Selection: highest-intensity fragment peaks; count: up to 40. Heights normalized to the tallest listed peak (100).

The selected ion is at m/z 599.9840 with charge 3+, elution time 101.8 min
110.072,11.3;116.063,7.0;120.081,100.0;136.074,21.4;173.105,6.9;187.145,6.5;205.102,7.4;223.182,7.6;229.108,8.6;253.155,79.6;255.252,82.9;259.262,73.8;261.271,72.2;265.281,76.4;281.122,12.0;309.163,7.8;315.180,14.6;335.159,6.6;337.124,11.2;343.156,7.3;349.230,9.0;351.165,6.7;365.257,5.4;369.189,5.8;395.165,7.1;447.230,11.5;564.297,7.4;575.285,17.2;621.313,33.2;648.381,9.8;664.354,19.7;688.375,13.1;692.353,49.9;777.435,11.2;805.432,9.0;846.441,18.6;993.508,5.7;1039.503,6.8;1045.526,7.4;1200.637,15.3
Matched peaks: 447.230 = y4 | 575.285 = y5 +Q | 688.375 = y6 +L | 846.441 = y8 +GT | 993.508 = y9 +F | 564.297 = b3 +[TMTpro]-DGS | 621.313 = b4 +G | 692.353 = b5 +A | 805.432 = b6 +L | 664.354 = a5 | 120.081 = imm(F)
Candidates, best first:
  [TMTpro]-DGSGALFGTLQGNTR | near certain
Mods: a TMTpro tag on the N-terminus
Calculated mass: 1796.9342 Da
Precursor error: -2.2 ppm
Cleavages seen: 8 of 14
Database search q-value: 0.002
Precursor neutral mass: 1796.930 Da
Termini: one end was not made by the enzyme
Residues whose order the peaks leave open: D1-S3, G8-T9, G12-R15

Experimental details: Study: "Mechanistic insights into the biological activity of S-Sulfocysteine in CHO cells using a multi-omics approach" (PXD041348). Source organism: Cricetulus griseus. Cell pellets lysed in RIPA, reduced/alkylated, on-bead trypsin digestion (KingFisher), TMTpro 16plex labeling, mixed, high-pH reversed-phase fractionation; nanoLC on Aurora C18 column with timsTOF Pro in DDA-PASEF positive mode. Conditions of this sample: run type: fraction series; strain: CHO-K1 GS; material: cells; extract: tryptic peptides, high pH reversed-phase fraction; fraction: fraction 3. The digest was prepared with trypsin. What were the spectra measured on? timsTOF Pro.